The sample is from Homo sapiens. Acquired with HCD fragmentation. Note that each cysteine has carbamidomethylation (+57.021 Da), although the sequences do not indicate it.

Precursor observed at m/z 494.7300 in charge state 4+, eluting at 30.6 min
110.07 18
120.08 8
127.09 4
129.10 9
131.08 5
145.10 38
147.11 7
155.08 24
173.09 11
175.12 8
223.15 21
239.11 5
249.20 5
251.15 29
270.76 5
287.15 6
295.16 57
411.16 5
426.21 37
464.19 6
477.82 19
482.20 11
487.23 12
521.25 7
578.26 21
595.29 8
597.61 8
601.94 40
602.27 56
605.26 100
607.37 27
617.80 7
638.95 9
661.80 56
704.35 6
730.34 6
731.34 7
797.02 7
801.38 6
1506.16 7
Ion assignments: y5++ at 295.16, y6 at 704.35, y7++ at 426.21, y11++ at 605.26, y12++ at 661.80, y13++ at 730.34, y13+++ at 487.23, y16+++ at 578.26, y17+++ at 601.94, b2 at 173.09, b2-H2O at 155.08, a2 at 145.10, HL-CO internal at 223.15, HL internal at 251.15, immonium H at 110.07, immonium F at 120.08, y17+++ isotope at 602.27
Possible identities:
* ATAGDTHLGGEDFDN(+0.98)RLVS, 0.90
Modified residues: deamidation on N15
Calculated mass: 1974.8919 Da
Mass error: -0.5 ppm
Share of listed intensity explained: 74%
Species: Homo sapiens
Order taken from the database: A1-T2, G4-T6, G9-D12, N15-S19